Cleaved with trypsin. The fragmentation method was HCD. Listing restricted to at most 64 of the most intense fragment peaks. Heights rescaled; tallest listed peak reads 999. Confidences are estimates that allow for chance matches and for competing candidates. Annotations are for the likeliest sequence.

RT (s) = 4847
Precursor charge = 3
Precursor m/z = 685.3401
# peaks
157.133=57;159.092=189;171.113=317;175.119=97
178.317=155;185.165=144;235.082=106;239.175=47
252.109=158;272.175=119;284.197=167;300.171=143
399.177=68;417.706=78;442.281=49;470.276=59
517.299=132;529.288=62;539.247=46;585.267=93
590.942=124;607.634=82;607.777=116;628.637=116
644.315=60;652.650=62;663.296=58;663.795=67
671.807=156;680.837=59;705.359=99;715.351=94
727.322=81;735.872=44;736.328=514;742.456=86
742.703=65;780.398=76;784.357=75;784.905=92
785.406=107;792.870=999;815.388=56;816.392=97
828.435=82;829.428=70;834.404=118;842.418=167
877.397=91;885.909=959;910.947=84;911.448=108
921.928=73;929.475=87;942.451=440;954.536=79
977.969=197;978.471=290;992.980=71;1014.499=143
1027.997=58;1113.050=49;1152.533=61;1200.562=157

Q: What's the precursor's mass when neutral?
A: 2052.998 Da, from (m/z − 1.00728) × 3.

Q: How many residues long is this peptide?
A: 16 residues long.

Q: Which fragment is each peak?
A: y1 at 175.119; y3 at 517.299; y6 at 834.404; y6(2+) at 417.706; y8(2+) at 539.247; y9(2+) at 607.777; y10(2+) at 671.807; y11(2+) at 736.328; y12(2+) at 792.870; y13(2+) at 885.909; y13(3+) at 590.942; y14(2+) at 942.451; y14(3+) at 628.637; y15(2+) at 977.969; b2 at 171.113; b3 at 284.197; b4 at 470.276; y6-H2O at 816.392; y10-NH3(2+) at 663.296; y11-H2O(2+) at 727.322; y12-NH3(2+) at 784.357; y13-NH3(2+) at 877.397; a4 at 442.281; internal-LW-CO at 272.175; internal-LW at 300.171; Imm-W at 159.092; y10-NH3(2+) M+1 at 663.795; y15(2+) M+1 at 978.471

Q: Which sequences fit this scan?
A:
* VALWLEQHQDMADRWR 99%